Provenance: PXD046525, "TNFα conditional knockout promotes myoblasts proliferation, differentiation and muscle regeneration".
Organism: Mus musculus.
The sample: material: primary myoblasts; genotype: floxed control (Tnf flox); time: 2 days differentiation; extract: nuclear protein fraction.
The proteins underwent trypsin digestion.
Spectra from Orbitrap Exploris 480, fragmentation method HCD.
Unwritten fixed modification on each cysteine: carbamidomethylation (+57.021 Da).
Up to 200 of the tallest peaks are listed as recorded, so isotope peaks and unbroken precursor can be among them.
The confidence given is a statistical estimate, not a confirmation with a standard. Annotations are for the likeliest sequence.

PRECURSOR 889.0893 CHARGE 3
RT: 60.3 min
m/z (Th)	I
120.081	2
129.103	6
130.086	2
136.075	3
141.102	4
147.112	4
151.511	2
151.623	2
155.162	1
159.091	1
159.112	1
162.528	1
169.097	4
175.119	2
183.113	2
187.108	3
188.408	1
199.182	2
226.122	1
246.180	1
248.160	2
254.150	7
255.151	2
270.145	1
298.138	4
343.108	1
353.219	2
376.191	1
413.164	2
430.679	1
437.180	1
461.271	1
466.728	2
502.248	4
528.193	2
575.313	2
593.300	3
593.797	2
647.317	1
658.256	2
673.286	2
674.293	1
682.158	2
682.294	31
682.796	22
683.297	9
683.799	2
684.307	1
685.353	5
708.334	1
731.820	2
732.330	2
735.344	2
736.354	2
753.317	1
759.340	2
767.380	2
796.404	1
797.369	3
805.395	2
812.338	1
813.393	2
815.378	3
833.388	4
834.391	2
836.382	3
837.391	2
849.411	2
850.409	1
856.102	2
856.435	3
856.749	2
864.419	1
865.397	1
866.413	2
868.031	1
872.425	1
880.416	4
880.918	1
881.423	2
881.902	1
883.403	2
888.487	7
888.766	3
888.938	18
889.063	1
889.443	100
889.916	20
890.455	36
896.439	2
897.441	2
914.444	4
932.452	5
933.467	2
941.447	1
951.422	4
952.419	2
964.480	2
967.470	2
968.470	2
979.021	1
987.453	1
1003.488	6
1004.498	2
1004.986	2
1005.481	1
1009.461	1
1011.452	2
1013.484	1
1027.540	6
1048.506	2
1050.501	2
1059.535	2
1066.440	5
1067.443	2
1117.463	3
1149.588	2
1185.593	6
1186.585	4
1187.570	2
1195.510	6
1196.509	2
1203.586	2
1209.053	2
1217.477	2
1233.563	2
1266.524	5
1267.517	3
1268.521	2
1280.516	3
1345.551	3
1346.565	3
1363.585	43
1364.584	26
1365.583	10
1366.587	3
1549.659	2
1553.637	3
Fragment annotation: 129.103 y1-H2O; 130.086 y1-NH3; 147.112 y1; 159.112 a2; 169.097 b2-H2O; 187.108 b2; 246.180 y2; 270.145 b3-H2O; 298.138 PAE internal; 413.164 PAED internal; 461.271 y4; 528.193 PAEDD internal; 575.313 y5; 673.286 y12-H2O^2; 682.294 y12^2; 682.796 y12^2 isotope; 683.297 y12^2 2nd isotope; 683.799 y12^2 3rd isotope; 731.820 y13^2; 735.344 y6; 736.354 y6 isotope; 805.395 a8; 815.378 b8-H2O; 833.388 b8; 834.391 b8 isotope; 836.382 y7; 837.391 y7 isotope; 883.403 precursor-NH3^3; 914.444 b9-H2O; 932.452 b9; 951.422 y8; 952.419 y8 isotope; 964.480 y18-H2O^2; 1003.488 b10; 1004.498 b10 isotope; 1066.440 y9; 1067.443 y9 isotope; 1185.593 b12-H2O; 1195.510 y10; 1196.509 y10 isotope; 1203.586 b12; 1266.524 y11; 1267.517 y11 isotope; 1268.521 y11 2nd isotope; 1345.551 y12-H2O; 1346.565 y12-NH3; 1363.585 y12; 1364.584 y12 isotope; 1365.583 y12 2nd isotope; 1366.587 y12 3rd isotope; 1549.659 y14
Top hit: VSTTEN(deam)SLVALSVPAEDDTCNSQVK (good, 95%)
Mods: deamidation on N6 | Elemental formula: C109H181N29O46S | Calculated mass: 2664.2436 Da | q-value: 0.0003 | Source protein: LIM domain and actin-binding protein 1 (Lima1, Q9ERG0) | Position in protein: 323-347 | Organism: Mus musculus